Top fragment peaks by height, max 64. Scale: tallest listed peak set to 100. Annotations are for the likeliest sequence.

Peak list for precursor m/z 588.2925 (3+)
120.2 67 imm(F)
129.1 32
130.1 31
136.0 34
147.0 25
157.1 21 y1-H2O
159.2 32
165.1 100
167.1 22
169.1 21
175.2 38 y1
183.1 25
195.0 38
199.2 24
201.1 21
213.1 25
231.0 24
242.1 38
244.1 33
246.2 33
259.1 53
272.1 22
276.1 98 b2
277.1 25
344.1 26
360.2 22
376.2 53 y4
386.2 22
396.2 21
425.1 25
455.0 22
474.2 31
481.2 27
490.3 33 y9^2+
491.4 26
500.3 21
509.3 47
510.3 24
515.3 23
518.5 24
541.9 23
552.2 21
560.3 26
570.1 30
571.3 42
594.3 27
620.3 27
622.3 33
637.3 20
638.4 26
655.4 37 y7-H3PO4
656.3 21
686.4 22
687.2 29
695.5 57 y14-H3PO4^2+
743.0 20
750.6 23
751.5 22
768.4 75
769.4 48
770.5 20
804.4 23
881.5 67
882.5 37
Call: FQLSNGHLLS[Phospho]PLGSGR (prob. 0.95)
Chemical formula: C74H120N23O25P | Monoisotopic mass: 1761.8563 Da | Precursor mass error: -0.4 ppm | Share of listed intensity explained: 19% | Cleavages seen: 4 of 15 | Species: Mus musculus | Order taken from the database: F1-Q2, L3-H7, L8-L12, G13-G15

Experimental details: Source organism: Mus musculus. The experiment used Orbitrap Fusion Lumos as its mass spectrometer. MS2 resolution: low (0.5 m/z tolerance).